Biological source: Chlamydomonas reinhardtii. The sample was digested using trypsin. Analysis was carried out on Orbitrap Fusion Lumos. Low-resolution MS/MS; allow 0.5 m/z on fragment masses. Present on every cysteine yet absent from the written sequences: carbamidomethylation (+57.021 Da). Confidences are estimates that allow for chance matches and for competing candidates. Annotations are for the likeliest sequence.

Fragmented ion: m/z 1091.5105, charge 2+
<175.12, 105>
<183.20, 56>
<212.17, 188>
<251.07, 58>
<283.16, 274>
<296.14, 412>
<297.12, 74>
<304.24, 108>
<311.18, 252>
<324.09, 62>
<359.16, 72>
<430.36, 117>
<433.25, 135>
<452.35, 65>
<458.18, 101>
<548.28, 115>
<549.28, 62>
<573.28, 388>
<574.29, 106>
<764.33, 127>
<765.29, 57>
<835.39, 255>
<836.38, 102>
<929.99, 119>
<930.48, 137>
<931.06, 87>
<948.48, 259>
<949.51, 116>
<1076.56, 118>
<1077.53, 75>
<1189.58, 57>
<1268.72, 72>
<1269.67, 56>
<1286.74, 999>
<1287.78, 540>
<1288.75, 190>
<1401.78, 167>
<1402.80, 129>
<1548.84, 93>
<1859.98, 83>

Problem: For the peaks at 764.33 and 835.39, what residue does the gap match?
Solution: The gap amounts to 71.06; the matching residue is alanine (A) at residue mass 71.04.

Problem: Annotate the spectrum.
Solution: y(1) = 175.12 | a(2) = 296.14 | y(2) = 304.24 | b(2) = 324.09 | y(3) = 433.25 | y(4) = 548.28 | y(6) = 764.33 | y(6) isotope = 765.29 | y(7) = 835.39 | y(7) isotope = 836.38 | y(17)²⁺ = 929.99 | y(8) = 948.48 | y(8) isotope = 949.51 | y(9) = 1076.56 | y(9) isotope = 1077.53 | y(10) = 1189.58 | y(11)-H2O = 1268.72 | y(11) = 1286.74 | y(11) isotope = 1287.78 | y(12) = 1401.78 | y(12) isotope = 1402.80 | y(13) = 1548.84

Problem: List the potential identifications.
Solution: CYPGGVFDPLKLASEDEER
Assignment confidence: secure, 99%
Competing matches: none found

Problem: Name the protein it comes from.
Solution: Chlorophyll a-b binding protein CP29 (Lhcb4, Q93WD2), residues 212 to 230.

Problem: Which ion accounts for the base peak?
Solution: mz=1286.74; ion=y(11); description=the last 11 residues (PLKLASEDEER), charge 1+

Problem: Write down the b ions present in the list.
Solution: b2.

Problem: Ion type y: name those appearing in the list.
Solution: y1, y2, y3, y4, y6, y7, y8, y9, y10, y11, y12, y13 and y17.